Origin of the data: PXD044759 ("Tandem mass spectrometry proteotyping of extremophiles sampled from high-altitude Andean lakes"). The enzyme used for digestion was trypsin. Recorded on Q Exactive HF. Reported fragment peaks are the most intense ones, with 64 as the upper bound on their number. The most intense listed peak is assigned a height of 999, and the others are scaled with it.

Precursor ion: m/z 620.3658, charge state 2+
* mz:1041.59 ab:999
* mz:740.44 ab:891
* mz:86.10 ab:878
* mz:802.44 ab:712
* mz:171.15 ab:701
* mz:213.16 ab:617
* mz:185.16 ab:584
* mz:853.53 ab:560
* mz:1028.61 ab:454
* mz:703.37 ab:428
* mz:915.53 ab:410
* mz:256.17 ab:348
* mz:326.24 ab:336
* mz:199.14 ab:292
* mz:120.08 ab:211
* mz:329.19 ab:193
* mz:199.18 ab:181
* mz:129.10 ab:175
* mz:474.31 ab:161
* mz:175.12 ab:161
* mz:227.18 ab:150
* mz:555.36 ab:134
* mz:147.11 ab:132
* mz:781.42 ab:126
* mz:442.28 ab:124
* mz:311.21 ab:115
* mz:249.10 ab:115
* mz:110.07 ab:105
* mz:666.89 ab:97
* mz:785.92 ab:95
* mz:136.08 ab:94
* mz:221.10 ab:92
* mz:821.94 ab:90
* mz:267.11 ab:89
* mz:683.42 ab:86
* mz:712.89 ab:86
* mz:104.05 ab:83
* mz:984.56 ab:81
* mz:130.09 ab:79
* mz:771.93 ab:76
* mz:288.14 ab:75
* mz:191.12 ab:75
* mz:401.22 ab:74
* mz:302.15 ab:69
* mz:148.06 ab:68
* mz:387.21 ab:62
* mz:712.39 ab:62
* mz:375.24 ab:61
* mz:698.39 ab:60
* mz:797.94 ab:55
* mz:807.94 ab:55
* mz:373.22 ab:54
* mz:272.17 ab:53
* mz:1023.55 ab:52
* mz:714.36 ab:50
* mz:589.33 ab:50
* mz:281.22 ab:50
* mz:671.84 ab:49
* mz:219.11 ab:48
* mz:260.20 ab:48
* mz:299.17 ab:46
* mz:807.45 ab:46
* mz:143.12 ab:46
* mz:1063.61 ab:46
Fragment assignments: 86.10 = Imm-L/I, 104.05 = Imm-M, 171.15 = a2, 175.12 = y1, 199.14 = b2, 199.18 = internal IL-CO, 227.18 = internal IL, 256.17 = b3, 272.17 = y2, 288.14 = internal VGM, 299.17 = internal LGQ, 302.15 = internal GML, 329.19 = y3, 387.21 = b4, 401.22 = internal VGML, 442.28 = y4, 555.36 = y5, 683.42 = y6, 740.44 = y7, 781.42 = b8-NH3, 853.53 = y8, 984.56 = y9, 1041.59 = y10
Top hit: VVGMLGQILGPR (prob. 99%)
Modified residues: none
Matched intensity: 50%
Cleavages seen: 10 of 11
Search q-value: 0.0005
Observed mass: 1238.717 Da